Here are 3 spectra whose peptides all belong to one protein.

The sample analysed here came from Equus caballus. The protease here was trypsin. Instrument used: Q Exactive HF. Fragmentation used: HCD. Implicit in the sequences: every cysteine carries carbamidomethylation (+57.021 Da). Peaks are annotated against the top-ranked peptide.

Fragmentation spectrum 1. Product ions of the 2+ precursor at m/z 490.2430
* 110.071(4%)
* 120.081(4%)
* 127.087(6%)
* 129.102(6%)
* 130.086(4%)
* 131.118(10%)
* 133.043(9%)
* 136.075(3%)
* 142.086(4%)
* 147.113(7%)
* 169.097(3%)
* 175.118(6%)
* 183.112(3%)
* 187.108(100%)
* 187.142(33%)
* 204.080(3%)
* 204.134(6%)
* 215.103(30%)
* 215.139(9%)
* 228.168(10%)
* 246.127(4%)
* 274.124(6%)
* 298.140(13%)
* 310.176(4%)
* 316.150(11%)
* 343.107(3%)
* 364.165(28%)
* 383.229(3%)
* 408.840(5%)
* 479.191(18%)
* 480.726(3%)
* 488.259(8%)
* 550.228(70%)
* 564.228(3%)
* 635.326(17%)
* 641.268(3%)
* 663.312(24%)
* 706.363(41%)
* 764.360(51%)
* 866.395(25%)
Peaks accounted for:
- 120.08: imm. F
- 133.04: imm. C(cam)
- 175.12: y1
- 246.13: a2
- 274.12: b2
- 488.26: y4
- 635.33: y5
- 706.36: y6
- 866.40: y7
Call: ICAFNAQR (99%)
Apparently also in the isolation window: DVTIADCGK, charge 2, m/z 489.73; its peaks: y1 147.11, y2 204.13, b2 215.10, b3 316.15, y3 364.17, y4 479.19, y5 550.23, y6 663.31, y7 764.36

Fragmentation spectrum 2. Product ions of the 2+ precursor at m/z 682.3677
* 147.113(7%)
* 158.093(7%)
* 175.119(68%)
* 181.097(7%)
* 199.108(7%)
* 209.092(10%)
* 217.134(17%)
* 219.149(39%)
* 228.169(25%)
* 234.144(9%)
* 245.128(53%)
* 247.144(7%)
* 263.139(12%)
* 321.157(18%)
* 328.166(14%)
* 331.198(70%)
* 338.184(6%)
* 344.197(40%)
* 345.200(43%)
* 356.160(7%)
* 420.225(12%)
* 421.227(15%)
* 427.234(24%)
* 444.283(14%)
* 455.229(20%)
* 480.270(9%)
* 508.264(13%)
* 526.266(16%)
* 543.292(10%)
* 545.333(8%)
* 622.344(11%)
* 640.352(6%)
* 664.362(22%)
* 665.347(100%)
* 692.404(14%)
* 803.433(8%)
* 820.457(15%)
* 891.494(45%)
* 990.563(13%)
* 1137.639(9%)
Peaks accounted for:
- 147.11: y1
- 199.11: a2
- 209.09: b2-H2O
- 234.14: y2
- 331.20: y3
- 344.20: int. PFV
- 356.16: b3-H2O
- 444.28: y4
- 455.23: b4-H2O
- 526.27: b5-H2O
- 543.29: int. PFVAQ
- 545.33: y5
- 692.40: y6
- 803.43: y7-NH3
- 820.46: y7
- 891.49: y8
- 990.56: y9
- 1137.64: y10
Call: EPFVAQFTLPSK (99%)

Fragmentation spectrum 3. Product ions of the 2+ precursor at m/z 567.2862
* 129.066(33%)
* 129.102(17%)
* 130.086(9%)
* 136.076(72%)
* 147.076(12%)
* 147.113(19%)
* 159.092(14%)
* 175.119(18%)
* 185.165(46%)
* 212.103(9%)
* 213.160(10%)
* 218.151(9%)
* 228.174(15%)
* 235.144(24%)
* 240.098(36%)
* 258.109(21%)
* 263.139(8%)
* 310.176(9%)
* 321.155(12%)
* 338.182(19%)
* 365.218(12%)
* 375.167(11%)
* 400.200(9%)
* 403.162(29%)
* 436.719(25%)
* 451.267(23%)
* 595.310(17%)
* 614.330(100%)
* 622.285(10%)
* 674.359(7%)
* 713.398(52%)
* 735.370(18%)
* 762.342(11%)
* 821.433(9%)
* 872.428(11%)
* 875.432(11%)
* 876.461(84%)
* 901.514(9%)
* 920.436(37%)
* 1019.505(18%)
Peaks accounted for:
- 136.08: imm. Y
- 175.12: y1
- 235.14: int. YV-CO
- 240.10: b2-H2O
- 258.11: b2
- 263.14: int. YV
- 321.16: y2-NH3
- 338.18: y2
- 403.16: b3-H2O
- 451.27: y3
- 614.33: y4
- 713.40: y5
- 876.46: y6
Call: EQYVYIYR (99%)

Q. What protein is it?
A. Deoxyribonuclease-1-like 1 (DNASE1L1, F6QK77).

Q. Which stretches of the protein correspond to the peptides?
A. ICAFNAQR (21-28), EQYVYIYR (97-104), EPFVAQFTLPSK (126-137).

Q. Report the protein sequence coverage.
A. 28 of 353 residues; coverage 8%.